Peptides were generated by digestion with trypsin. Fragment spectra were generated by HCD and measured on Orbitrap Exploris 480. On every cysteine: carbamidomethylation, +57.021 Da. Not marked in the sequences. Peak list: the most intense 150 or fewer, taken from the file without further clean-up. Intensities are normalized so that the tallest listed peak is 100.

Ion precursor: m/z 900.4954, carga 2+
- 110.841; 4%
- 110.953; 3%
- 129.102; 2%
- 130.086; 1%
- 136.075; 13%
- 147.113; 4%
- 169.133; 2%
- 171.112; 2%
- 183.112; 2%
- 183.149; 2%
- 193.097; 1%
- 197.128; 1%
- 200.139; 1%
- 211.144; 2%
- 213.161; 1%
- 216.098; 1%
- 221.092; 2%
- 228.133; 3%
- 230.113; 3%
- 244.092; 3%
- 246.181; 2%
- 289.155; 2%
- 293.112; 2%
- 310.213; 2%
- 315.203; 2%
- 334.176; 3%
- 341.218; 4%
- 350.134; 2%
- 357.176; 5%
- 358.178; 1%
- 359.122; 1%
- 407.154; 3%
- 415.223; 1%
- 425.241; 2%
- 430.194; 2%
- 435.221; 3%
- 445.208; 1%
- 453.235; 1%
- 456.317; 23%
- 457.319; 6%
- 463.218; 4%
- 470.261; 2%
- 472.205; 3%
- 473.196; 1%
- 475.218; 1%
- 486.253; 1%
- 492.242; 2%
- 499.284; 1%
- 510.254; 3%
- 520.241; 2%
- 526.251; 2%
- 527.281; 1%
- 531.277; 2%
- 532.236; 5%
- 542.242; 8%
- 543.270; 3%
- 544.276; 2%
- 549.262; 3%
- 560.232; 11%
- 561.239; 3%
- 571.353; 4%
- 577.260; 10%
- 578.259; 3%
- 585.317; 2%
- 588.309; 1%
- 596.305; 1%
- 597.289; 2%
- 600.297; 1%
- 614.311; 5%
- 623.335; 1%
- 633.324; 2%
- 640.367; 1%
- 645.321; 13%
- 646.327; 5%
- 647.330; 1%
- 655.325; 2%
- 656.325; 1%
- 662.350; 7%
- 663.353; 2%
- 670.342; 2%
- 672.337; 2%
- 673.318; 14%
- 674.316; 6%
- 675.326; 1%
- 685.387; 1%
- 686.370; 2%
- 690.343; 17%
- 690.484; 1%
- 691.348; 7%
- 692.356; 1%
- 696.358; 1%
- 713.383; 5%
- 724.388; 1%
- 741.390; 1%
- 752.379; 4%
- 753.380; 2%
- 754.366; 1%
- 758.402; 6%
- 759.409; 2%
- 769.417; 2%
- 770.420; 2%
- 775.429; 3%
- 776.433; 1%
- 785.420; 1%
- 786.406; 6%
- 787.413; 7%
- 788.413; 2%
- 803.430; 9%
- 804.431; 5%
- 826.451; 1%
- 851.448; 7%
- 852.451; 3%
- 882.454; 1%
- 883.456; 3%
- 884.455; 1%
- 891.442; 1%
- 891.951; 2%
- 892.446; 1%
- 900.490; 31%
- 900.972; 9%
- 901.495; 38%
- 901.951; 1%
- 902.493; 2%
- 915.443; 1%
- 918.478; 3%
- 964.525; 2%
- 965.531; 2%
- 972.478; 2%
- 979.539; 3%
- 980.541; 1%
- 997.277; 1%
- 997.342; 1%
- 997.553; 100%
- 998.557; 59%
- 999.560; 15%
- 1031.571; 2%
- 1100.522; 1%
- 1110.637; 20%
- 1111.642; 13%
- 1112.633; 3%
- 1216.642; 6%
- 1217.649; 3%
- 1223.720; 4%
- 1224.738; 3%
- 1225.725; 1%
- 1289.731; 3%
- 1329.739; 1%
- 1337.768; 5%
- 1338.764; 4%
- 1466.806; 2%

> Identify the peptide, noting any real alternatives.
IGYENLIPLTDDPLVK
Chance of being right: 99%

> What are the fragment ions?
997.553,y9
998.557,y9 iso1
900.490,precursor++
456.317,y4
1110.637,y10
690.343,b6
999.560,y9 iso2
673.318,b6-NH3
1111.642,y10 iso1
136.075,immonium Y
560.232,b5-NH3
577.260,b5
803.430,b7
542.242,int PLTDD
662.350,a6
787.413,y7
691.348,b6 iso1
674.316,b6-NH3 iso1
786.406,b7-NH3
457.319,y4 iso1
1337.768,y12
804.431,b7 iso1
357.176,int ENL
1223.720,y11
147.113,y1
463.218,b4
1338.764,y12 iso1
341.218,int NLI
578.259,b5 iso1
228.133,int NL
775.429,a7
407.154,int YEN
883.456,b8-NH3
334.176,b3
244.092,int EN
549.262,a5
435.221,a4
979.539,y9-H2O
561.239,b5-NH3 iso1
129.102,y1-H2O
211.144,int IP
293.112,int YE
663.353,a6 iso1
246.181,y2
470.261,int ENLI
788.413,y7 iso1
520.241,int YENL
350.134,int GYE
425.241,int DPLV
183.149,int IP-CO
686.370,y6
310.213,int PLV
171.112,b2
1466.806,y13
672.337,b6-H2O
221.092,int GY
980.541,y9-H2O iso1
785.420,b7-H2O
776.433,a7 iso1
692.356,b6 iso2
216.098,int EN-CO
200.139,int NL-CO
445.208,b4-H2O
884.455,b8-NH3 iso1
130.086,y1-NH3
193.097,int GY-CO
675.326,b6-NH3 iso2
213.161,int LV
358.178,int ENL iso1
499.284,y9++

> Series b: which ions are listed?
b2, b3, b4, b5, b6 and b7.